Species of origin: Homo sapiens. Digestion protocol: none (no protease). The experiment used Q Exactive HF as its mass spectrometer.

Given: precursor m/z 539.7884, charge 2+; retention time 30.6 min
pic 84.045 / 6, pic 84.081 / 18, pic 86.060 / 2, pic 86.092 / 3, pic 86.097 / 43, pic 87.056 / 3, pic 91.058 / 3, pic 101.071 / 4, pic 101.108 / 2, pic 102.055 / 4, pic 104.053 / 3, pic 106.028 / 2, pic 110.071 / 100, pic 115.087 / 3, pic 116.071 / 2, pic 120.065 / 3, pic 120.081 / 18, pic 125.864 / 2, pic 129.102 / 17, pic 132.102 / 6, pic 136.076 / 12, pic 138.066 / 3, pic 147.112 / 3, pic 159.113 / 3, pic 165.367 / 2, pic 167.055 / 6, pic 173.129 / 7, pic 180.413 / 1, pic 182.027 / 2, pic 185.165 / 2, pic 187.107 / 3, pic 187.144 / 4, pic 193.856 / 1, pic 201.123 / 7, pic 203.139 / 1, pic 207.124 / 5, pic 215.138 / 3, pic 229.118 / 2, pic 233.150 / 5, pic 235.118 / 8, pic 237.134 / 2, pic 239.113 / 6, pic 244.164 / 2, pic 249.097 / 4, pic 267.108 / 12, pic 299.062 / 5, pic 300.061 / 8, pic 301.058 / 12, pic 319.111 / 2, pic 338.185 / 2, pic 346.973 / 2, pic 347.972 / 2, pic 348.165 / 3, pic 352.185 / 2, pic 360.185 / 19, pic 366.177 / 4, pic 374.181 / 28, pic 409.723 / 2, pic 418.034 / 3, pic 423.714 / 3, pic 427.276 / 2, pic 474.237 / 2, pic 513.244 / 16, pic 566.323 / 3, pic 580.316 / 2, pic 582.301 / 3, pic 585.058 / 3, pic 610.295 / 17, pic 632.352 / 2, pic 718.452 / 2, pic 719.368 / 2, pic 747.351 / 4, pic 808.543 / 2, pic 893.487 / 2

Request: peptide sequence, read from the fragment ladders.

The precursor appears at m/z 539.7884 with charge 2+; its neutral mass is 1077.562 Da.

y ladder as read from the C-terminus, with water plus a proton (19.018) as the base:
y1 132.102: +113.084 = L/I
y2 233.150: +101.048 = T
y ion 566.323: +333.173 = an unresolved gap
Step from the final y ion to the whole peptide (MH+): 512.25 = an unresolved gap

b series, N-terminal residue first, counted from a proton (1.007):
b2 267.108: +266.101 = a gap that may be E + H (this step gives no order)
b3 366.177: +99.069 = V
b4 513.244: +147.067 = F
b5 610.295: +97.051 = P
b6 747.351: +137.056 = H
From the final b ion to the full peptide (MH+, water subtracted): 313.21 = an unresolved gap

Given the precursor mass, the b ion at 747.351 and the y ion at 233.150 break bonds that are 99.08 apart: V

Sequence with mass gaps: (266.101 Da)VFPHVTL. L = Leu or Ile.

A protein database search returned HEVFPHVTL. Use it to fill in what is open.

HE accounts for the 266.101 gap (calc. 266.102).
The peptide's calculated mass is 1077.561 Da.

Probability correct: 99%
What each peak is: 84.05 = imm E-H2O, 86.10 = imm L/I, 102.06 = imm E, 110.07 = imm H, 120.08 = imm F, 132.10 = y1, 173.13 = VT-CO internal, 201.12 = VT internal, 207.12 = PH-CO internal, 215.14 = y2-H2O, 229.12 = EV internal, 233.15 = y2, 235.12 = PH internal, 237.13 = HV internal, 239.11 = a2, 249.10 = b2-H2O, 267.11 = b2, 338.19 = a3, 348.17 = b3-H2O, 366.18 = b3, 374.18 = b6++, 423.71 = b7++, 474.24 = b8++, 513.24 = b4, 566.32 = y5, 582.30 = a5, 610.30 = b5, 747.35 = b6